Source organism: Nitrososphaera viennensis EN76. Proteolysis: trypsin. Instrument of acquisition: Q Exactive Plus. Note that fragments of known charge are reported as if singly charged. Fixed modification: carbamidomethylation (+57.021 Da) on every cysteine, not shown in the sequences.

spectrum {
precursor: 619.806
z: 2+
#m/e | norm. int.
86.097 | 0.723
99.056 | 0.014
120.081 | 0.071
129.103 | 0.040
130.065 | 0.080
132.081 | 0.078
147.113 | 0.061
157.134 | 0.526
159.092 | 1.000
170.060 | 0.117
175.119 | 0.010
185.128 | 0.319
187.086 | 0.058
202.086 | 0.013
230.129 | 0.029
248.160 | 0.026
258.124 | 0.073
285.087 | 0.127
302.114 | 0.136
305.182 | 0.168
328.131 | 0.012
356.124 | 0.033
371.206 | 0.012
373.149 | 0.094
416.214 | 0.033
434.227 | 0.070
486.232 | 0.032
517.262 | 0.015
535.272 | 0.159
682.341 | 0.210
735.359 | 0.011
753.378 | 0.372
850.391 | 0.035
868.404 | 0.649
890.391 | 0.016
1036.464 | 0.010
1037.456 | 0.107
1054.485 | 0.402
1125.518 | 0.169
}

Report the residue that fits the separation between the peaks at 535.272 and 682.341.
With a residue mass of 147.068, phenylalanine (F) matches the gap of 147.069.

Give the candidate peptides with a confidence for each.
LAWDAFTEGTK
Estimated confidence: very strong
Not ruled out: -

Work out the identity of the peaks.
86.097 [L/I immonium], 120.081 [F immonium], 129.103 [y1-H2O], 147.113 [y1], 157.134 [a2], 159.092 [W immonium], 185.128 [b2], 230.129 [int. AW-CO], 248.160 [y2], 258.124 [int. AW], 302.114 [int. WD], 305.182 [y3], 371.206 [b3], 373.149 [int. AWD], 416.214 [y4-H2O], 434.227 [y4], 486.232 [b4], 517.262 [y5-H2O], 535.272 [y5], 682.341 [y6], 753.378 [y7], 850.391 [y8-H2O], 868.404 [y8], 1036.464 [y9-H2O], 1037.456 [y9-NH3], 1054.485 [y9], 1125.518 [y10]

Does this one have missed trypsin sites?
No.

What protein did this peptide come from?
Fructose-1,6-bisphosphate aldolase/phosphatase (fbp, A0A060HR72), residues 71 to 81.

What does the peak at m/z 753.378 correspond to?
The peak at m/z 753.378 comes from y7, that is, the last 7 residues (AFTEGTK), charge 1+.

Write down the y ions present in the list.
y1, y2, y3, y4, y5, y6, y7, y8, y9 and y10.